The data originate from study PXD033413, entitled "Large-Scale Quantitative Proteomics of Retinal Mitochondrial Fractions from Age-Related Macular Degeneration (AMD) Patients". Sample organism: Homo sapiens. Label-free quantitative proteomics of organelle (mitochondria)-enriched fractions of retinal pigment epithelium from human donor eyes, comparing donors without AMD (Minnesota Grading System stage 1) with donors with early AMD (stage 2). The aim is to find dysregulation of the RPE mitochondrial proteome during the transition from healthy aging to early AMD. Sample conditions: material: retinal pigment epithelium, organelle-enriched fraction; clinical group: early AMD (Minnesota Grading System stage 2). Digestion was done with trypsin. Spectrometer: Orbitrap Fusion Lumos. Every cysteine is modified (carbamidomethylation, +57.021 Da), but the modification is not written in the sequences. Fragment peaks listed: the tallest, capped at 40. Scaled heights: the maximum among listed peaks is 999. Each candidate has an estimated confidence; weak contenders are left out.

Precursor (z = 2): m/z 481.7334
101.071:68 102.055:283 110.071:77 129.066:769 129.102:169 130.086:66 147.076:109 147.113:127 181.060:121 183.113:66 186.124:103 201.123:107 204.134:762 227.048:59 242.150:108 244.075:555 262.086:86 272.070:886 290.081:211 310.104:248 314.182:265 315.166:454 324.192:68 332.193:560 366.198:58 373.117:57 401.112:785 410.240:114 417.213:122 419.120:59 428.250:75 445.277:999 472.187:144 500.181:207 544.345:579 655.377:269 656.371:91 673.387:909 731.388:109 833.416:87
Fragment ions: 147.11: y1+ +K, 204.13: y2+ +G, 332.19: y3+ +Q, 445.28: y4+ +L, 544.35: y5+ +V, 673.39: y6+ +E, 833.42: y7+ +C, 417.21: y7++, 290.08: b2+ +EC, 419.12: b3+ +E, 129.10: y1-H2O+, 130.09: y1-NH3+, 186.12: y2-H2O+, 314.18: y3-H2O+, 315.17: y3-NH3+, 428.25: y4-NH3+, 655.38: y6-H2O+, 272.07: b2-H2O+, 401.11: b3-H2O+, 500.18: b4-H2O+, 102.06: a1+, 262.09: a2+, 242.15: int. LQ, 101.07: immonium Q
Best hit: ECEVLQGK
Chance of being right: 0.99
Modifications: only the fixed ones
Precursor mass error: -1.7 ppm
Explained intensity: 75%
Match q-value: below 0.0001
Neutral mass: 961.452 Da
Order taken from the database: none